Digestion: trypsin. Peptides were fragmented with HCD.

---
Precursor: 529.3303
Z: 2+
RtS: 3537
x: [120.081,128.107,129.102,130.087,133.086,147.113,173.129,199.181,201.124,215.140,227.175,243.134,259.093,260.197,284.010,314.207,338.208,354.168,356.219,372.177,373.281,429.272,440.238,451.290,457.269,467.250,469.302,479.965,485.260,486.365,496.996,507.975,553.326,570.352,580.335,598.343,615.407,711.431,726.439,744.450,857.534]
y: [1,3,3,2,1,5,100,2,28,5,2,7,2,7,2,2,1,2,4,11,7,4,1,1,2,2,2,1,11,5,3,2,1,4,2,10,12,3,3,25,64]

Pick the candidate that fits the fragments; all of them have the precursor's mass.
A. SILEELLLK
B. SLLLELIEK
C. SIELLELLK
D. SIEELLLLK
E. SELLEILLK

Candidate A. Series b and y, matched ions: 10 for A, 6 for B, 7 for C, 7 for D and 5 for E.

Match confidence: 0.99
Explained peaks: 173.13 is a2; 857.53 is y7; 201.12 is b2; 744.45 is y6; 615.41 is y5; 485.26 is int ILEE; 372.18 is int LEE; 243.13 is int LE; 260.20 is y2; 373.28 is y3; 486.37 is y4; 215.14 is int LE-CO; 147.11 is y1; 429.27 is y7++; 356.22 is int ILE; 129.10 is y1-H2O; 726.44 is y6-H2O; 227.18 is int IL; 314.21 is b3; 199.18 is int IL-CO; 354.17 is int LEE-H2O; 259.09 is int EE; 469.30 is int ELLL; 130.09 is y1-NH3; 338.21 is int ILE-H2O